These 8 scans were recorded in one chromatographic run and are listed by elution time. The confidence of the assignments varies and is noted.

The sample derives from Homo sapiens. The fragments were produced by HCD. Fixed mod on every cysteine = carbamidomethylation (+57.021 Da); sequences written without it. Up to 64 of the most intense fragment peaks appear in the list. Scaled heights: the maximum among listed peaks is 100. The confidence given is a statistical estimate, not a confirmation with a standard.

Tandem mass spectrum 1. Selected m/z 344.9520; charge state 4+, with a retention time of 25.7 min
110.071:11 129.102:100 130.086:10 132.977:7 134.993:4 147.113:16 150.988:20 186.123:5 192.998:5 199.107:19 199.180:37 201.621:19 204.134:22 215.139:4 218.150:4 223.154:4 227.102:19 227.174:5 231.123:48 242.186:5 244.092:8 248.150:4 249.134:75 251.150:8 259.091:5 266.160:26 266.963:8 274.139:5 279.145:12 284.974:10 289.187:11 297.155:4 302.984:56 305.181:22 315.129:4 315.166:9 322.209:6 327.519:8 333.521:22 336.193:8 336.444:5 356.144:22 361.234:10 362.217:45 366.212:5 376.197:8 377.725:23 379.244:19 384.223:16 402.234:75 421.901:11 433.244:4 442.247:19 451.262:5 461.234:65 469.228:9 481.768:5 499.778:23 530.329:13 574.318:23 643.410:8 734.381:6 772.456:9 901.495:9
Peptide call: KHIPEELKPTGK
Estimated probability: 0.99
PTMs: none
Precursor mass error: -2.5 ppm
Protein match: Carbohydrate sulfotransferase 10 (CHST10, O43529)
Position in protein: 57-68
Peaks accounted for:
y1	147.113
y2	204.134
y3	305.181
y4	402.234
y4^2	201.621
y5	530.329
y6	643.410
y6^2	322.209
y7	772.456
y8	901.495
y9^2	499.778
y9^3	333.521
b2	266.160
b3	379.244
b6	734.381
y1-H2O	129.102
y1-NH3	130.086
y2-H2O	186.123
y4-H2O	384.223
y7-H2O^2	377.725
y8-H2O^2	442.247
b2-H2O	248.150
b2-NH3	249.134
b3-H2O	361.234
b3-NH3	362.217
internal PT	199.107
internal HI-CO	223.154
internal PE	227.102
internal LK	242.186
internal HI	251.150
internal EE	259.091
internal PEE	356.144
internal IPEE	469.228
immonium H	110.071

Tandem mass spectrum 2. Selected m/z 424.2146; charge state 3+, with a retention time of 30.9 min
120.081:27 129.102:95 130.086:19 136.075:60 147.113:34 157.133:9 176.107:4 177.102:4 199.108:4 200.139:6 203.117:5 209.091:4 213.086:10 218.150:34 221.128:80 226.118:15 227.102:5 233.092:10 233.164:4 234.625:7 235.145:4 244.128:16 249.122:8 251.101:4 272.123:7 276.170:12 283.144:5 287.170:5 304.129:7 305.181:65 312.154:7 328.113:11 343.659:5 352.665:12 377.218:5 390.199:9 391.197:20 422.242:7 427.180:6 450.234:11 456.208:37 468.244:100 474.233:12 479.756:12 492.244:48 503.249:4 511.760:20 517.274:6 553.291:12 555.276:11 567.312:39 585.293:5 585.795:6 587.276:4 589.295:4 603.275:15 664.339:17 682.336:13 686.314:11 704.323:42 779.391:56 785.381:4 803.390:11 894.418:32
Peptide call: TFKDPDVYSAK
Estimated probability: 0.99
PTMs: none
Precursor mass error: -1.7 ppm
Protein match: Carbohydrate sulfotransferase 10 (CHST10, O43529)
Position in protein: 28-38
Peaks accounted for:
y1	147.113
y2	218.150
y3	305.181
y4	468.244
y4^2	234.625
y5	567.312
y6	682.336
y7	779.391
y7^2	390.199
y8	894.418
y9^2	511.760
y10^2	585.293
b2	249.122
b3	377.218
b4	492.244
b5	589.295
b6	704.323
b6^2	352.665
b7	803.390
y1-H2O	129.102
y1-NH3	130.086
y2-H2O	200.139
y3-H2O	287.170
y4-H2O	450.234
y9-NH3^2	503.249
b4-H2O	474.233
b6-H2O	686.314
b6-H2O^2	343.659
b7-H2O	785.381
a2	221.128
internal DP	213.086
internal YS-H2O	233.092
internal KD	244.128
internal YS	251.101
internal FK	276.170
internal PDV	312.154
internal DPD	328.113
internal FKD	391.197
internal DPDV	427.180
internal KDPD	456.208
immonium F	120.081
immonium Y	136.075
y10^2 13C	585.795

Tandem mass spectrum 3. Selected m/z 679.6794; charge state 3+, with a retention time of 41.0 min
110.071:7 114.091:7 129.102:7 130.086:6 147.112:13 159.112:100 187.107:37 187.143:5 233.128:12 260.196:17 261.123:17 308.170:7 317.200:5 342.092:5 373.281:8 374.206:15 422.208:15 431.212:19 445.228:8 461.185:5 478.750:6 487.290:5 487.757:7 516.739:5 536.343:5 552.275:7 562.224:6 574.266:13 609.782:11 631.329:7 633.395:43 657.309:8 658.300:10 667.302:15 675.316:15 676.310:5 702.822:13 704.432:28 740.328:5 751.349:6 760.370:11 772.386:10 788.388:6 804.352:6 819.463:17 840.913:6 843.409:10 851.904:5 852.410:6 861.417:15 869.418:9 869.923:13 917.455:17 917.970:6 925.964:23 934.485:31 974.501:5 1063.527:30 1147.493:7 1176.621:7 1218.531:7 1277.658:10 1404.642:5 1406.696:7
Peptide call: SVIGHHETLEDDAPYILK
Estimated probability: 0.99
PTMs: none
Precursor mass error: -2.5 ppm
Protein match: Carbohydrate sulfotransferase 10 (CHST10, O43529)
Position in protein: 278-295
Peaks accounted for:
y1	147.112
y2	260.196
y3	373.281
y3^2	187.143
y4	536.343
y5	633.395
y5^2	317.200
y6	704.432
y7	819.463
y8	934.485
y9	1063.527
y10	1176.621
y11	1277.658
y12	1406.696
y13^2	772.386
y14^2	840.913
y15^2	869.418
y16^2	925.964
b2	187.107
b6	631.329
b7	760.370
b8	861.417
b8^2	431.212
b9	974.501
b9^2	487.757
b10^2	552.275
b12^2	667.302
b13	1404.642
b13^2	702.822
b14^2	751.349
y1-H2O	129.102
y1-NH3	130.086
y8-NH3	917.455
b8-H2O	843.409
b8-H2O^2	422.208
b9-H2O^2	478.750
b12-H2O^2	658.300
a2	159.112
internal PY-CO	233.128
internal PY	261.123
internal IGH	308.170
internal PYI	374.206
internal IGHH	445.228
internal GHHE	461.185
internal PYIL	487.290
immonium H	110.071
y15^2 13C	869.923

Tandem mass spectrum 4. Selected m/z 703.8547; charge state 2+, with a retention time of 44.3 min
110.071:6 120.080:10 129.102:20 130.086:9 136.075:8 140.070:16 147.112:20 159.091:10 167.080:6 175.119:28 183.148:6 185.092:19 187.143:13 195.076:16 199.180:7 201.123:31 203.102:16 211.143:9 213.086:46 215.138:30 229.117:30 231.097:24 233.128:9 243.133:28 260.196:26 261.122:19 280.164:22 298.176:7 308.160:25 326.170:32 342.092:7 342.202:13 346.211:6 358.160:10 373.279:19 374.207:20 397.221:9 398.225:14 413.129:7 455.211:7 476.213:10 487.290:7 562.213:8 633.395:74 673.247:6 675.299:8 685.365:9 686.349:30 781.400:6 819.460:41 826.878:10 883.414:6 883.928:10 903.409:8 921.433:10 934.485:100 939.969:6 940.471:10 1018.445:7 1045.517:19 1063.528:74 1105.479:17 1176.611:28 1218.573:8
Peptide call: ETLEDDAPYILK
Estimated probability: 0.99
PTMs: none
Precursor mass error: -2.0 ppm
Protein match: Carbohydrate sulfotransferase 10 (CHST10, O43529)
Position in protein: 284-295
Peaks accounted for:
y1	147.112
y2	260.196
y3	373.279
y5	633.395
y7	819.460
y8	934.485
y9	1063.528
y10	1176.611
b2	231.097
y1-H2O	129.102
y1-NH3	130.086
y9-H2O	1045.517
b2-H2O	213.086
b3-H2O	326.170
b4-H2O	455.211
a2	203.102
internal TL-CO	187.143
internal TL	215.138
internal PY-CO	233.128
internal LE	243.133
internal PY	261.122
internal LED	358.160
internal PYI	374.207
internal PYIL	487.290
immonium Y	136.075

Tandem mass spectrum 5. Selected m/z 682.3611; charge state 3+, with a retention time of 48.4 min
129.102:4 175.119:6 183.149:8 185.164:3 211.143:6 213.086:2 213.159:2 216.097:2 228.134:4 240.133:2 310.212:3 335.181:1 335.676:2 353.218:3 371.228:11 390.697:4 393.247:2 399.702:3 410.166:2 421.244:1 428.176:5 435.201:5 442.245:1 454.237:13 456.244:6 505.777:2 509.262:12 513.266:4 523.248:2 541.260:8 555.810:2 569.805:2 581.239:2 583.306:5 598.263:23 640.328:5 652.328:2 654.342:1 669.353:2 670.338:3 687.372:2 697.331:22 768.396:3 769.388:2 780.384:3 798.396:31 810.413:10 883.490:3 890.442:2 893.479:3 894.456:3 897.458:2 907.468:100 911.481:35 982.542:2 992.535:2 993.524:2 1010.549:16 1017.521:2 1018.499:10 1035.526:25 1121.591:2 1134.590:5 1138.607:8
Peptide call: KELPDSQLVQPLVYMER
Estimated probability: 0.99
PTMs: none
Precursor mass error: -2.4 ppm
Protein match: Carbohydrate sulfotransferase 10 (CHST10, O43529)
Position in protein: 68-84
Peaks accounted for:
y1	175.119
y3	435.201
y4	598.263
y5	697.331
y6	810.413
y7	907.468
y7^2	454.237
y8	1035.526
y9	1134.590
b3	371.228
b5	583.306
b6	670.338
b6^2	335.676
b7	798.396
b7^2	399.702
b8	911.481
b8^2	456.244
b9	1010.549
b9^2	505.777
b10	1138.607
b10^2	569.805
y4-NH3	581.239
y7-NH3	890.442
y8-H2O	1017.521
y8-NH3	1018.499
y8-H2O^2	509.262
b2-H2O	240.133
b3-H2O	353.218
b6-H2O	652.328
b7-H2O	780.384
b7-H2O^2	390.697
b9-H2O	992.535
b9-NH3	993.524
a8	883.490
internal LP-CO	183.149
internal LV-CO	185.164
internal LP	211.143
internal PD	213.086
internal LV	213.159
internal SQ	216.097
internal VQ	228.134
internal PLV	310.212
internal PDSQ	428.176
internal PDSQL	541.260
internal PDSQLV	640.328

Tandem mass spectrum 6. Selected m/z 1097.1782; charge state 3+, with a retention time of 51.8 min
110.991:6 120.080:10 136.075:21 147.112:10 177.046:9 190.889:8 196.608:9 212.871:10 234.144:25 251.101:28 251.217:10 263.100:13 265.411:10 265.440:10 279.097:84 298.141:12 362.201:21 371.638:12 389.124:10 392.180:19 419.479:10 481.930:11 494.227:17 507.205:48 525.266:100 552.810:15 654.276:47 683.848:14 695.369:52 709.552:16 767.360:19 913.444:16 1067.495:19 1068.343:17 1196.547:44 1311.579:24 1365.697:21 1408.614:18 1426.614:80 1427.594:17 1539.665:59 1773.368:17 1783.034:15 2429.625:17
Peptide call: DVELREAQRDYLDFLDDEEDQGIYQSK
Estimated probability: 0.90
PTMs: none
Precursor mass error: +2.1 ppm
Protein match: DNA replication licensing factor MCM3 (MCM3, P25205)
Position in protein: 9-35
Peaks accounted for:
y1	147.112
y2	234.144
y3	362.201
y4	525.266
y6	695.369
y9	1067.495
y10	1196.547
y11	1311.579
y13	1539.665
internal DY-CO	251.101
internal DF	263.100
internal DY	279.097
internal DYL	392.180
internal DYLD	507.205
immonium F	120.080
immonium Y	136.075

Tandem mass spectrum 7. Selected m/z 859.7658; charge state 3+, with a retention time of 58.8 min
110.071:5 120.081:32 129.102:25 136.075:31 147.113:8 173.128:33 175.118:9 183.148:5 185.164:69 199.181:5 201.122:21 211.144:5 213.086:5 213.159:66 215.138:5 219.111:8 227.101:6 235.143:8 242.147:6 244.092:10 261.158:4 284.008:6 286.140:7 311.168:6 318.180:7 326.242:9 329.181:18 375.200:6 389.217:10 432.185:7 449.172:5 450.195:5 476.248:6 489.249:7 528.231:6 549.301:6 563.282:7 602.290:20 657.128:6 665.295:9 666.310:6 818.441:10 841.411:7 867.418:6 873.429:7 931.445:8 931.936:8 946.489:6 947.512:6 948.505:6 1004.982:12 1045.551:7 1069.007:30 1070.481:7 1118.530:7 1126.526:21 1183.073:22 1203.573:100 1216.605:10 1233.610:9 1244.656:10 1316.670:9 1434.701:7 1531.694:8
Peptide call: IVLN(deam)GAFSSIEEIPENVVHDHEK
Estimated probability: 0.99
PTMs: deamidation on N4
Precursor mass error: -0.1 ppm
Protein match: Carbohydrate sulfotransferase 10 (CHST10, O43529)
Position in protein: 139-161
Peaks accounted for:
y1	147.113
y4	528.231
y5	665.295
y8^2	489.249
y10	1203.573
y10^2	602.290
y11	1316.670
y16^2	931.445
y17^2	1004.982
y19^2	1069.007
y20^2	1126.526
y21^2	1183.073
b2	213.159
b3	326.242
y1-H2O	129.102
b9-NH3	873.429
a2	185.164
internal SI-CO	173.128
internal IP-CO	183.148
internal SI	201.122
internal IP	211.144
internal AF	219.111
internal PE	227.101
internal EN	244.092
internal LN(deam)G	286.140
immonium H	110.071
immonium F	120.081

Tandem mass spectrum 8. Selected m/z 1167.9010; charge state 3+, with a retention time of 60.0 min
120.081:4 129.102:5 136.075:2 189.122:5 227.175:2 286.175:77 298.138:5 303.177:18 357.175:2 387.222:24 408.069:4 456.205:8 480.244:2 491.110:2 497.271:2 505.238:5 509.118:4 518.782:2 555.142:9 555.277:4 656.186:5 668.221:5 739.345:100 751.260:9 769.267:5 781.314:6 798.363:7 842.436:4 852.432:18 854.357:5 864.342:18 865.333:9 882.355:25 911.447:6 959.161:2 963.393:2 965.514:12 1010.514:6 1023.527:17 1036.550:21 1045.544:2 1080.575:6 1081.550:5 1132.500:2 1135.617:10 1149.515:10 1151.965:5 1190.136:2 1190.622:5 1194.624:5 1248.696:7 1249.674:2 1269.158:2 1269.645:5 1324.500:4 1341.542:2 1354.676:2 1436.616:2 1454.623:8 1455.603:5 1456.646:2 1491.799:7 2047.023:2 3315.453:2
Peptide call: SITCLTCQ(deam)GTGYIPTEQVNELVALIPHSDQR
Estimated probability: 0.75
Lower-ranked matches: SITCLTCQGTGYIPTEQ(deam)VNELVALIPHSDQR (0.15); something unlisted (0.10)
Too few site-determining ions to place the modification firmly.
Protein match: Transmembrane protein 106C (TMEM106C, Q9BVX2)
Position in protein: 48-78
Peaks accounted for, assuming the first:
y2	303.177
y4	505.238
y6	739.345
y7	852.432
y8	965.514
y9	1036.550
y9^2	518.782
y10	1135.617
y11	1248.696
y13	1491.799
y18^2	1023.527
y21^2	1190.136
y23^2	1269.158
b13	1456.646
internal EQV	357.175
internal PTEQ	456.205
internal PTEQV	555.277
immonium Y	136.075